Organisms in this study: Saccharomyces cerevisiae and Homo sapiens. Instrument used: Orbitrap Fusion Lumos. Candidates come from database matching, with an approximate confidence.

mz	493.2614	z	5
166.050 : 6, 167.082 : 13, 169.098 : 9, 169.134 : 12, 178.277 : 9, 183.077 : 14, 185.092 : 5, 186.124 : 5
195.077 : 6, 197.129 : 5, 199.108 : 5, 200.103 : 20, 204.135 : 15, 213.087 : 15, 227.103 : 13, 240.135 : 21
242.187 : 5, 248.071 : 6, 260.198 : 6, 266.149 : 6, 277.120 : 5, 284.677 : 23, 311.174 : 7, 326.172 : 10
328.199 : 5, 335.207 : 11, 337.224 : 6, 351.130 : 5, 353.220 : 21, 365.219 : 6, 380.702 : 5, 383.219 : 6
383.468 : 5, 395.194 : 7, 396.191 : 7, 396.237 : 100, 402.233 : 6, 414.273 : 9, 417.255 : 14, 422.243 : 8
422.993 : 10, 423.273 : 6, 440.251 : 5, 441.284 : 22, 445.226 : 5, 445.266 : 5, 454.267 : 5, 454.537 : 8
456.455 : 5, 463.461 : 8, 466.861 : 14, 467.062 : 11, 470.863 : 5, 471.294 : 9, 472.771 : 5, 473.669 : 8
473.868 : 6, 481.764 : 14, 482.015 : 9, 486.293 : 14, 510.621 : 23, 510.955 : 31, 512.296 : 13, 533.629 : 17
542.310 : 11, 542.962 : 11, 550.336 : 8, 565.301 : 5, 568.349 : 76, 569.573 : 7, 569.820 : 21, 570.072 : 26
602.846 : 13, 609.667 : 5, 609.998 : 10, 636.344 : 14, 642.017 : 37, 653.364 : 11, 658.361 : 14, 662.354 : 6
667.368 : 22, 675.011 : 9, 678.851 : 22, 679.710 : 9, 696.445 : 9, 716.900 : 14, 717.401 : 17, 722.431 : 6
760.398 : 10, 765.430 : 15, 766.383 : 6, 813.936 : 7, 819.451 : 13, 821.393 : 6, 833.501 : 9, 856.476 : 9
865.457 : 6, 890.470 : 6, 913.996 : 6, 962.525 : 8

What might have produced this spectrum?
AQKLPDLS(ph)PVENKEHKPGPIGK, secure

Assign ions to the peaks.
204.135 [y2+], 414.273 [y4+], 471.294 [y5+], 568.349 [y6+], 284.677 [y6++], 696.445 [y7+], 833.501 [y8+], 417.255 [y8++], 602.846 [y11++], 402.233 [y11+++], 667.368 [y12++], 716.900 [y13++], 765.430 [y14++], 510.621 [y14+++], 200.103 [b2+], 328.199 [b3+], 441.284 [b4+], 653.364 [b6+], 186.124 [y2-H2O+], 454.267 [y5-NH3+], 472.771 [y9-H2O++], 658.361 [y12-H2O++], 856.476 [y16-H3PO4++], 913.996 [y17-H3PO4++], 183.077 [b2-NH3+], 311.174 [b3-NH3+], 423.273 [b4-H2O+], 473.669 [precursor-H3PO4^5], 326.172 [LPD internal], 365.219 [PGPI internal], 422.243 [PGPIG internal], 473.868 [precursor-H3PO4^5 iso1], 510.955 [y14+++ iso1], 717.401 [y13++ iso1]

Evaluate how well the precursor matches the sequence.
The deviation from the calculated m/z of 493.2619 is -1.0 ppm.

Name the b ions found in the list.
b2, b3, b4 and b6.